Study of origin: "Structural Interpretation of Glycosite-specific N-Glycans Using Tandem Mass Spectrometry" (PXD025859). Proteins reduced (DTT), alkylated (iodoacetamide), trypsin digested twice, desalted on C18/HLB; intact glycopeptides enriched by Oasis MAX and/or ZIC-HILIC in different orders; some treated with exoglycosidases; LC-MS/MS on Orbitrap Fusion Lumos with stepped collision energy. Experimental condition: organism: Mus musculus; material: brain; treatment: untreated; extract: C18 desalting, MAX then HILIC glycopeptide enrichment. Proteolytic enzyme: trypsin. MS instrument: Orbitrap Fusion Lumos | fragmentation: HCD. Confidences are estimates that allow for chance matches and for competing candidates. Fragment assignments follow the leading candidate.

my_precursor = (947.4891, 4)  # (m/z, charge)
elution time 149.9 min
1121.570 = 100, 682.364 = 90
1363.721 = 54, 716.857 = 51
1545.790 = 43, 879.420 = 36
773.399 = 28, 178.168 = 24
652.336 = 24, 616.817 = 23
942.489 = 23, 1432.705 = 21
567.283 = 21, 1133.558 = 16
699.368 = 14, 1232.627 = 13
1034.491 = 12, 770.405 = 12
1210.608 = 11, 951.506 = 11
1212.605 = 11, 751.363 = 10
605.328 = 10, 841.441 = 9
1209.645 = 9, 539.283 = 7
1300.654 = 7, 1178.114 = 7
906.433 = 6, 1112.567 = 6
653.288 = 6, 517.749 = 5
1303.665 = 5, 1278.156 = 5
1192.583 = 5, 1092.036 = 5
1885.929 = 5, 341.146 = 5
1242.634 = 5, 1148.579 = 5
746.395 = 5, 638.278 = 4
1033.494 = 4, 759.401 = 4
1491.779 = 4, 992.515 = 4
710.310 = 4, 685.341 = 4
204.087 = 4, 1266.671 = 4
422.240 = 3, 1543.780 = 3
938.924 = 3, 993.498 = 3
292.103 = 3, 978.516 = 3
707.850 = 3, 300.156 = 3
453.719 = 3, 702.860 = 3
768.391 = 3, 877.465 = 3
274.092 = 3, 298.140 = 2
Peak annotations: 1121.570 -> y23²⁺ | 682.364 -> y15²⁺ | 1363.721 -> y15 | 716.857 -> b14²⁺ | 1545.790 -> b15 | 773.399 -> b15²⁺ | 652.336 -> b13²⁺ | 616.817 -> b12²⁺ | 942.489 -> y10 | 1432.705 -> b14 | 567.283 -> b11²⁺ | 1133.558 -> b11 | 699.368 -> y7 | 1232.627 -> b12 | 1034.491 -> b10 | 770.405 -> y8 | 951.506 -> y20²⁺ | 1212.605 -> b23²⁺ | 605.328 -> y13²⁺ | 841.441 -> y9 | 1209.645 -> y13 | 539.283 -> int. PEALQ | 1178.114 -> y24²⁺ | 906.433 -> b9 | 1112.567 -> y23-H2O²⁺ | 653.288 -> b6 | 517.749 -> b10²⁺ | 1303.665 -> b13 | 1278.156 -> y26²⁺ | 1092.036 -> b21²⁺ | 1885.929 -> b18 | 341.146 -> int. PDQ | 1242.634 -> y25²⁺ | 1148.579 -> b22²⁺ | 746.395 -> y16²⁺ | 638.278 -> int. PDQPEA | 1491.779 -> y16 | 710.310 -> b7 | 1266.671 -> y14 | 422.240 -> int. PGPGI | 707.850 -> b14-H2O²⁺ | 300.156 -> int. EGL | 453.719 -> b9²⁺ | 298.140 -> int. PEA
Peptide call: HSEEGLGPVQVVAEIPDQPEALQPGPGITAAPVDSGPK
Estimated confidence: near certain
Alternatives: n/a
PTMs: none; Formula: C166H264N44O57; Share of listed intensity explained: 83%; Bonds covered: 19 of 37; Protein: Proline-rich transmembrane protein 2 (Prrt2, E9PUL5); Residues: 27-64; Protein's organism: Mus musculus; Measured neutral mass: 3785.927 Da